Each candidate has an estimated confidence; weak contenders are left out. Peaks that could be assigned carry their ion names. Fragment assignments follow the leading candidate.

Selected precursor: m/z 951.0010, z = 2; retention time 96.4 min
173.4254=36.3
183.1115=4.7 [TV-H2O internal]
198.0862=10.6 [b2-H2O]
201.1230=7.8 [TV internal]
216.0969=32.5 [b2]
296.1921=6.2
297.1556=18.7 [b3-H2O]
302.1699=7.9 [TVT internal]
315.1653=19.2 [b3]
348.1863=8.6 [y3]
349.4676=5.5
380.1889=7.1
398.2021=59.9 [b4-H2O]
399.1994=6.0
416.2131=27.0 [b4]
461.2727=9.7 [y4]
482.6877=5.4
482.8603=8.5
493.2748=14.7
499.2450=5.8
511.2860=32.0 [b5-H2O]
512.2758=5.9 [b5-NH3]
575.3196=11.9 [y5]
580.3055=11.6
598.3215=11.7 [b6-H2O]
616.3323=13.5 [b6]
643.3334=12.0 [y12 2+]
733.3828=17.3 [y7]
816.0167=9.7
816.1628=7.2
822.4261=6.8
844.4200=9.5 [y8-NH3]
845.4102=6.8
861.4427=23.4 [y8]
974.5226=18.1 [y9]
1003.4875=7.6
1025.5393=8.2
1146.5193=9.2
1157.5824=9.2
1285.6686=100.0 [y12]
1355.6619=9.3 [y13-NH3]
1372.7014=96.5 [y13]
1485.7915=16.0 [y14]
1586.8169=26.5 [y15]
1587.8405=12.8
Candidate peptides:
1) NTVTISPDVIQSANLNSK: near certain, 99%
Calculated mass: 1899.9902 Da
Mass error: -1.4 ppm
Share of listed intensity explained: 77%
Bonds covered: 11 of 17
From protein: Chromosomal replication initiator protein DnaA (dnaA, A0ABV1D4D4)
Residues: 102-119
Organism: Enterocloster hominis

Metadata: Study of urolithin metabolism by gut Enterocloster species. Cultures of E. asparagiformis, E. citroniae and E. pacaense were treated with urolithin M6 or DMSO vehicle, and untargeted proteomics was used to find proteins induced by the urolithin, leading to a 10-hydroxy urolithin dehydroxylase operon (uxd). Digestion was done with trypsin. Analysis was carried out on Orbitrap Fusion.